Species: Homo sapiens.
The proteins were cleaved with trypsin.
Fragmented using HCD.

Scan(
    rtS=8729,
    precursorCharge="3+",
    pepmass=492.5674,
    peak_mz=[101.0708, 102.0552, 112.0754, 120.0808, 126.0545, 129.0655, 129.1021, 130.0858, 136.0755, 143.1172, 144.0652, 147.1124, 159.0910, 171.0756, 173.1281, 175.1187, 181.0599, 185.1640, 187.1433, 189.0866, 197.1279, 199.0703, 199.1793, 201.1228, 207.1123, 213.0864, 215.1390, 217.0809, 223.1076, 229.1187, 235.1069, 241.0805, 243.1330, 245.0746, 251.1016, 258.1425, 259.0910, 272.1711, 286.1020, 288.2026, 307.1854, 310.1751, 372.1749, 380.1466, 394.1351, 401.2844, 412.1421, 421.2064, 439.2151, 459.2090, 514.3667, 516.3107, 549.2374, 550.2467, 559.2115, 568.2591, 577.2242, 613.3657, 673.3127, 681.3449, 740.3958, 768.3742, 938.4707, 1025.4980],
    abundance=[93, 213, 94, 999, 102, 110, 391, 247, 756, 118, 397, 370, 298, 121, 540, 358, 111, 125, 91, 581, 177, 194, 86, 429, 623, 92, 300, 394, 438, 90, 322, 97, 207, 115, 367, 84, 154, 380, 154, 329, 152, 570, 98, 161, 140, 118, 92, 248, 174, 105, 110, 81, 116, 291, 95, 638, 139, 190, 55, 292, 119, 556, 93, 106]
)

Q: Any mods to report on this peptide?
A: Nope.

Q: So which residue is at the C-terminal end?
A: It is lysine (K).

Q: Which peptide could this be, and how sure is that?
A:
1. DTSFSGLSLEEYK (confidence 0.99)

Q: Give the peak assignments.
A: 120.0808 -> imm(F), 136.0755 -> imm(Y), 568.2591 -> y4, 207.1123 -> internal-SF-CO, 189.0866 -> a2, 310.1751 -> y2, 768.3742 -> y6, 173.1281 -> internal-LS-CO, 201.1228 -> internal-LS, 217.0809 -> b2, 129.1021 -> y1-H2O, 147.1124 -> y1, 235.1069 -> internal-SF, 215.1390 -> internal-LE-CO, 681.3449 -> y5, 550.2467 -> y4-H2O, 421.2064 -> y3-H2O, 130.0858 -> y1-NH3, 102.0552 -> imm(E), 243.1330 -> internal-LE, 199.0703 -> b2-H2O, 439.2151 -> y3, 286.1020 -> b3-H2O, 259.0910 -> internal-EE, 577.2242 -> b6-H2O, 459.2090 -> internal-SLEE, 372.1749 -> internal-LEE, 241.0805 -> internal-EE-H2O, 938.4707 -> y8, 258.1425 -> internal-SGL

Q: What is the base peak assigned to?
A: The signal at m/z 120.0808 is annotated imm(F): the immonium ion of phenylalanine.